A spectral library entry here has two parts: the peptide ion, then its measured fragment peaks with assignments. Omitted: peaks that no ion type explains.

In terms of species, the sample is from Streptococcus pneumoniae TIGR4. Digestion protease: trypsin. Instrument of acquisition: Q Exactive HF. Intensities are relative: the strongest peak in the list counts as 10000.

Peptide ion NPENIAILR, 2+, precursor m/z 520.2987
[86.10, 2681] immonium L/I
[175.12, 3853] y1
[184.11, 1249] a2
[195.08, 3489] b2-NH3
[199.11, 1890] PE-CO internal
[212.10, 1547] b2
[227.10, 1624] PE internal
[271.18, 1111] y2-NH3
[288.20, 2761] y2
[324.12, 1923] b3-NH3
[341.15, 2759] b3
[401.29, 3572] y3
[463.28, 1519] y8^2
[472.32, 10000] y4
[585.41, 2468] y5
[699.45, 6074] y6
[810.48, 1102] y7-H2O
Estimated confidence: 0.99

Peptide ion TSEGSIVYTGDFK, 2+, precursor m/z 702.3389
[102.05, 3340] immonium E
[129.10, 8066] y1-H2O
[147.11, 3989] y1
[161.09, 7827] a2
[171.08, 6313] b2-H2O
[189.09, 4749] b2
[201.12, 7041] SI internal
[217.08, 2432] SE internal
[256.09, 2410] SEG-H2O internal
[274.10, 4722] SEG internal
[294.18, 8579] y2
[466.22, 4438] y4
[567.28, 6421] y5
[730.34, 10000] y6
[829.41, 7915] y7
Estimated confidence: 0.99